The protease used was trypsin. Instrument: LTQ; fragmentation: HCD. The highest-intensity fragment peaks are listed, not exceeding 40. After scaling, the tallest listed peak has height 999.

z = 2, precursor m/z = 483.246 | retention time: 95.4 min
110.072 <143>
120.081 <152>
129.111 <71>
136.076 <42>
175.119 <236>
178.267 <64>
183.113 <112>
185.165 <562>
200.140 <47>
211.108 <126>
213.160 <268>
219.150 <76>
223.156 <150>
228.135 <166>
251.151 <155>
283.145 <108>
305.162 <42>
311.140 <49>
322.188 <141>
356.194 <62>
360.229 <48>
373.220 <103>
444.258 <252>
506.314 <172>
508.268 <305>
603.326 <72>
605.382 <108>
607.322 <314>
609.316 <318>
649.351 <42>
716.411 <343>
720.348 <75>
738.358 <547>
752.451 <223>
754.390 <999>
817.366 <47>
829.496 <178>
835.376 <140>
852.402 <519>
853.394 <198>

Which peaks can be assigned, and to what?
175.119,y1 +R
322.188,y2 +F
508.268,y3 +W
609.316,y4 +T
305.162,y4++
738.358,y5 +E
852.402,y6 +N
228.135,b2 +LN
720.348,y5-H2O
835.376,y6-NH3
211.108,b2-NH3
200.140,a2
120.081,imm F

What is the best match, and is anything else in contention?
LNETWFR
Confidence: 99%